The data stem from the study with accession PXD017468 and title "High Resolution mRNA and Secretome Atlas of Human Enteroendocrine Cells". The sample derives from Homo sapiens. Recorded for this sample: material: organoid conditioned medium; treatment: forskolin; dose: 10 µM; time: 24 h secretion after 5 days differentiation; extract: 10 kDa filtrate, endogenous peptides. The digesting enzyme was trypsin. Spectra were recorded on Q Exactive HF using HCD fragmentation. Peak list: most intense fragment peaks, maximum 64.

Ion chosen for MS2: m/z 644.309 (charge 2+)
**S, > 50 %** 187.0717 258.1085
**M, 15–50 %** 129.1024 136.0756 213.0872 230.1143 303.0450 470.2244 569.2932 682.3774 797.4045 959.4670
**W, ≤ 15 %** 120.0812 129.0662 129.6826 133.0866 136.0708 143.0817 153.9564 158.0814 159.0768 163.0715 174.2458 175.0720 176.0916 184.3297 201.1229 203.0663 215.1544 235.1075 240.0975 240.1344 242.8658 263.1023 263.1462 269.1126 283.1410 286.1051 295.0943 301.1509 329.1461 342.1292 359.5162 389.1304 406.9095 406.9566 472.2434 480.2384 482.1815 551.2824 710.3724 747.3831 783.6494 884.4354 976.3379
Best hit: ADAAPDEKVLDSG
Confidence in the match: 65%
Measured neutral mass: 1286.603 Da
Ion assignments:
159.0768  a2
163.0715  y2
187.0717  b2
230.1143  a3
240.0975  b3-H2O
240.1344  AAP internal
258.1085  b3
301.1509  a4
329.1461  b4
342.1292  PDE internal
470.2244  PDEK internal
472.2434  y5-H2O
480.2384  y9++
569.2932  PDEKV internal
682.3774  PDEKVL internal
747.3831  y7
959.4670  y9